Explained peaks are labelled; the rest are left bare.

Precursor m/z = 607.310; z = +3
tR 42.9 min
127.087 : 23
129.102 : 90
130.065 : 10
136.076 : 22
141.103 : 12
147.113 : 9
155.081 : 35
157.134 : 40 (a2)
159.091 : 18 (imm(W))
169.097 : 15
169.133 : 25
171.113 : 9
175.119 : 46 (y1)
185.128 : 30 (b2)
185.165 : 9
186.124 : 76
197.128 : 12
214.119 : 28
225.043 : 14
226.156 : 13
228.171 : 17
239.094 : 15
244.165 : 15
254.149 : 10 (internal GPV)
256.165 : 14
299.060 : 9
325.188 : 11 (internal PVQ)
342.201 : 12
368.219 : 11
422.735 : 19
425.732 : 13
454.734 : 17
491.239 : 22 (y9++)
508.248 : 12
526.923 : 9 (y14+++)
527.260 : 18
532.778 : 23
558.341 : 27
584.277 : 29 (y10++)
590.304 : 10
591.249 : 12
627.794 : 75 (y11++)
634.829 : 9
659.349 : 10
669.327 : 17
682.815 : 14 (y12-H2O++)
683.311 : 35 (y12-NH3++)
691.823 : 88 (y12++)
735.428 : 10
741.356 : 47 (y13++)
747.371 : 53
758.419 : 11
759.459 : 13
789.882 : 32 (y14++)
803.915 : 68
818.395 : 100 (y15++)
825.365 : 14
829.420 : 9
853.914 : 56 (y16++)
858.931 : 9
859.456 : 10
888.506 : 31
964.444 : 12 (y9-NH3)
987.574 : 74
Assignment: LAGPVQSWGGGSMFNRR
Conf.: fairly confident, 90%
Also possible: none close
Calculated mass: 1818.8948 Da | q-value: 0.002 | From protein: Type I-E CRISPR-associated protein Cas5/CasD (FRAAL0456, Q0RTG7) | Protein positions: 13-29 | Taxon: Frankia alni | Order not shown by the fragments: G9-R16

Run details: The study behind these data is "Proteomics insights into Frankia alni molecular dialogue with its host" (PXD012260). Organism of origin: Frankia alni ACN14a. Conditions of this sample: strain: ACN14a. Peptides were produced with trypsin as the protease. The instrument used was Q Exactive.